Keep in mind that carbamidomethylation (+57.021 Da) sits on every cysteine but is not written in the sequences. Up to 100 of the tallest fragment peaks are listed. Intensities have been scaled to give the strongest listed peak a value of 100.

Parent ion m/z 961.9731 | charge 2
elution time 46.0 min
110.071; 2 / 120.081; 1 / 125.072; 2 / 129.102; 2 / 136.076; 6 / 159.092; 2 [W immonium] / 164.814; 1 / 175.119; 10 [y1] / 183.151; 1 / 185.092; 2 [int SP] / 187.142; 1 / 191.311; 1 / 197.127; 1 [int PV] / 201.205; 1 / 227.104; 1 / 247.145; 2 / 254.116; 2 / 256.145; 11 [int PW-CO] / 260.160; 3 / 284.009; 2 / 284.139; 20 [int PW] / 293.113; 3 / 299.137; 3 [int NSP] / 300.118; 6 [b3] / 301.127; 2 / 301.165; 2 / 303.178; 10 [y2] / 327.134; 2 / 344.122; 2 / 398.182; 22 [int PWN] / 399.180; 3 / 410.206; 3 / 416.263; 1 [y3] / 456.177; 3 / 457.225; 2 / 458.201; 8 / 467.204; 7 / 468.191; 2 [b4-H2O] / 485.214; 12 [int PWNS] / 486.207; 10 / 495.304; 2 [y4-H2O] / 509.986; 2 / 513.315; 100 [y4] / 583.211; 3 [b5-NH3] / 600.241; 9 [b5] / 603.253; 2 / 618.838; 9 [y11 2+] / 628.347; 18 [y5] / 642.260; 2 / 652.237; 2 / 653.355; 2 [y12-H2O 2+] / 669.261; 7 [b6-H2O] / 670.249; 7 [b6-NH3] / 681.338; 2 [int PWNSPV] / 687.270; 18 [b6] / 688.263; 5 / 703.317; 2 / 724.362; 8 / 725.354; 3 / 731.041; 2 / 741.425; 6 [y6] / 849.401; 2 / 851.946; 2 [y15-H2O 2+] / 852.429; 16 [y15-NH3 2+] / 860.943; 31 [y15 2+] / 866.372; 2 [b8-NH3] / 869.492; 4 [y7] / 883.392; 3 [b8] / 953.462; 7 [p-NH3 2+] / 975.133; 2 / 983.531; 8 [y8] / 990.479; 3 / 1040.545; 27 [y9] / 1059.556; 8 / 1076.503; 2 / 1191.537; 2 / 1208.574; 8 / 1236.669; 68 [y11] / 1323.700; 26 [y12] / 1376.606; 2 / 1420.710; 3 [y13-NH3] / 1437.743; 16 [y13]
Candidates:
* SDPWNSPVGNQLDPIQR 0.99
Chemical formula: C83H127N25O28; Calculated mass: 1921.9282 Da; Explained intensity: 79%; Cleavages seen: 14 of 16; Protein: Ran-binding protein 9 (RANBP9, Q96S59); Position in protein: 658-674; Protein's organism: Homo sapiens; Measured neutral mass: 1921.932 Da; Residues the ladder does not order: S1-D2, P7-V8

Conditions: Sample organism: Homo sapiens. Acquired with HCD fragmentation.